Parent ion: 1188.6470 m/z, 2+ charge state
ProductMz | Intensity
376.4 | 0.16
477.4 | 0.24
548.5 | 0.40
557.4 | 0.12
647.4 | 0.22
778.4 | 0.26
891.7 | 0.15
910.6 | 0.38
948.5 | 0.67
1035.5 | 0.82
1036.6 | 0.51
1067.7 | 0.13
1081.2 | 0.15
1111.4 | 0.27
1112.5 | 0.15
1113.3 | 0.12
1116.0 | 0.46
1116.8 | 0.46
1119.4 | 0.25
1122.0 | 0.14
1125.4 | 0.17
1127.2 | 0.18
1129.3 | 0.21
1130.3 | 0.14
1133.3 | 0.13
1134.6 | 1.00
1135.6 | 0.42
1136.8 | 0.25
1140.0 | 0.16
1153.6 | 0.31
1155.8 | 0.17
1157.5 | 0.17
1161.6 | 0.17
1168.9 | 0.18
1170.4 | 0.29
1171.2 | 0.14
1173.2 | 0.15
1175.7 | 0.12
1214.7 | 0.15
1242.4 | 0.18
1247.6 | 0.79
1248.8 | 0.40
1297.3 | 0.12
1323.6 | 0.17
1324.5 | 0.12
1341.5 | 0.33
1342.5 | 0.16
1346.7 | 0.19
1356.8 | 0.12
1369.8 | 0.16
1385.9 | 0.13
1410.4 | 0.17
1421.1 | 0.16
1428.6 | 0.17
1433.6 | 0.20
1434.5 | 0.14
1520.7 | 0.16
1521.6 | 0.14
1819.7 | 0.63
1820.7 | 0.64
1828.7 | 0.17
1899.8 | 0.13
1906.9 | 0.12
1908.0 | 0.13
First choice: EINLSPDSSSVIVSGLMVATK(tmt) - near certain
Precursor mass error: -1.1 ppm; Share of listed intensity explained: 67%; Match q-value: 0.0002; Source protein: Fibronectin (Fn1, P11276); Species: Mus musculus; Observed mass: 2375.279 Da; Order taken from the database: E1-I2, N3-L4, P6-S8
Assigned peaks:
376.4 y1
477.4 y2
548.5 y3
557.4 b5
647.4 y4
778.4 y5
891.7 y6
910.6 y16²⁺
948.5 y7
1035.5 y8
1036.6 y8 13C
1067.7 y19²⁺
1111.4 b11-H2O
1129.3 b11
1130.3 b11 13C
1134.6 y9
1135.6 y9 13C
1242.4 b12
1247.6 y10
1248.8 y10 13C
1323.6 b13-H2O
1341.5 b13
1342.5 b13 13C
1346.7 y11
1428.6 b14
1433.6 y12
1434.5 y12 13C
1520.7 y13
1521.6 y13 13C
1819.7 y16
1820.7 y16 13C
1828.7 b18
1899.8 b19
1906.9 y17
1908.0 y17 13C

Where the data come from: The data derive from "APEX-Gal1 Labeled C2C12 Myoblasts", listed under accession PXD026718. Sample species: Mus musculus. Experimental condition: strain: C2C12; material: myoblast cells; treatment: APEX-galectin-1 proximity labeling; extract: streptavidin enrichment of biotinylated proteins. Digestion: trypsin. MS instrument: Orbitrap Fusion | fragmentation: CID. MS2 resolution: low (0.5 m/z tolerance).